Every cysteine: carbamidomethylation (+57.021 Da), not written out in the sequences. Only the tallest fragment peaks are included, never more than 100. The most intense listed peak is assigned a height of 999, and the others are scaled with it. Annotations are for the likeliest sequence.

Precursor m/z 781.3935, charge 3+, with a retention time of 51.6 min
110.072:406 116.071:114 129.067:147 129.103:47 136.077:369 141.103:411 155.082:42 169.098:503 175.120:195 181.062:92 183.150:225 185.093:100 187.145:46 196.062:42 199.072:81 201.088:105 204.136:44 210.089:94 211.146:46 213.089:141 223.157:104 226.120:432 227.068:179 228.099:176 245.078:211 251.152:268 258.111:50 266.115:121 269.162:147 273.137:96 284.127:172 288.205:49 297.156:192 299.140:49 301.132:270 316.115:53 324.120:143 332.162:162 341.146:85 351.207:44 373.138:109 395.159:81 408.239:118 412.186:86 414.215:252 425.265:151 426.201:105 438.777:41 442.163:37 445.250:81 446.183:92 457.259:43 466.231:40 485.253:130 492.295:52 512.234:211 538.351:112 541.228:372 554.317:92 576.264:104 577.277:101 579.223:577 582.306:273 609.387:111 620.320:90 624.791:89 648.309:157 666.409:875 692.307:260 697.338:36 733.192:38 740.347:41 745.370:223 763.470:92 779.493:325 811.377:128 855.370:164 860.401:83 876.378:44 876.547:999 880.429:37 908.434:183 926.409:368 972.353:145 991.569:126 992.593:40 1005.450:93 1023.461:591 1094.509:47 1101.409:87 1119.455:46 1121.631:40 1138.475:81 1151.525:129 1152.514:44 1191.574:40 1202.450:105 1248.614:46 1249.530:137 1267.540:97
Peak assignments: 175.120: y1, 288.205: y2, 425.265: y3, 538.351: y4, 609.387: y5, 666.409: y6, 779.493: y7, 876.547: y8, 438.777: y8^2, 991.569: y9, 485.253: b4, 811.377: b6, 926.409: b7, 1023.461: b8, 512.234: b8^2, 1094.509: b9, 1151.525: b10, 576.264: b10^2, 408.239: y3-NH3, 1005.450: b8-H2O, 457.259: a4, 226.120: int. PAG, 258.111: int. GAE, 284.127: int. DPA, 297.156: int. PAGA, 316.115: int. AED, 341.146: int. DPAG, 373.138: int. GAED, 414.215: int. YLH, 426.201: int. PAGAE, 442.163: int. YYD, 541.228: int. PAGAED, 577.277: int. YLHY, 579.223: int. HYYD, 110.072: immonium H, 136.077: immonium Y
Matches:
#1 AYLHYYDPAGAEDPLGAIHLR, probability 99%
Calculated mass: 2341.1491 Da | Mass error: +4.1 ppm | Intensity explained: 52% | Stretches of unproven order: A1-H4, A11-E12

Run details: Sample source (organism): Homo sapiens. The spectra were recorded with HCD fragmentation.